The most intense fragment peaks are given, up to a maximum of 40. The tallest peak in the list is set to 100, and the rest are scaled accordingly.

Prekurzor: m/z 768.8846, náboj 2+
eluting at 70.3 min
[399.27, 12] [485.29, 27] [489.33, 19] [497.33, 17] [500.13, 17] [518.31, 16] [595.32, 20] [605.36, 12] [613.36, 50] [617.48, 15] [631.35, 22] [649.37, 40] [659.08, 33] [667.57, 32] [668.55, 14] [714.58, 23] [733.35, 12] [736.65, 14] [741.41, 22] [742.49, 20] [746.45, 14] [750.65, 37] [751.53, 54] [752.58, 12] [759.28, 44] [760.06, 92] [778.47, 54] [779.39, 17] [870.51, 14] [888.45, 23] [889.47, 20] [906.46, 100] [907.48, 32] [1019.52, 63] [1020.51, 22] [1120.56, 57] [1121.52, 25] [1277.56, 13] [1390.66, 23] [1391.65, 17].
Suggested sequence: SDTLTLQEC(+57.02)TQLK, confident
Mass error: +2.9 ppm
Matched intensity: 65%
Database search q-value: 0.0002
Precursor neutral mass: 1535.755 Da
Residues whose order the peaks leave open: S1-T3, T10-Q11
Fragment ions: 399.27 [b4-H2O], 489.33 [y4], 500.13 [b5-H2O], 518.31 [b5], 613.36 [b6-H2O], 617.48 [y10++], 631.35 [b6], 649.37 [y5], 741.41 [b7-H2O], 760.06 [precursor-H2O++], 778.47 [y6], 779.39 [y6 isotope], 870.51 [b8-H2O], 888.45 [b8], 906.46 [y7], 907.48 [y7 isotope], 1019.52 [y8], 1020.51 [y8 isotope], 1120.56 [y9], 1121.52 [y9 isotope], 1277.56 [b11], 1390.66 [b12], 1391.65 [b12 isotope]

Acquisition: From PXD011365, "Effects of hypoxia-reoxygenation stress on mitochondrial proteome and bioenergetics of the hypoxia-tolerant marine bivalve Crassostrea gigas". Sample organism: Magallana gigas. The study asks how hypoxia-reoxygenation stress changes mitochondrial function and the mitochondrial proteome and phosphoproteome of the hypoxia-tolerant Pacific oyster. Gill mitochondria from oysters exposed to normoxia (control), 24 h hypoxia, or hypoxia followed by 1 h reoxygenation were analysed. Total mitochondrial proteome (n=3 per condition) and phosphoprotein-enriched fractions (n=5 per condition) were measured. The sample: material: gill mitochondria; extract: phosphoprotein-enriched mitochondrial proteins. Digestion was done with trypsin. Acquired with CID fragmentation. Fragments were measured at unit resolution, so match them within 0.5 m/z.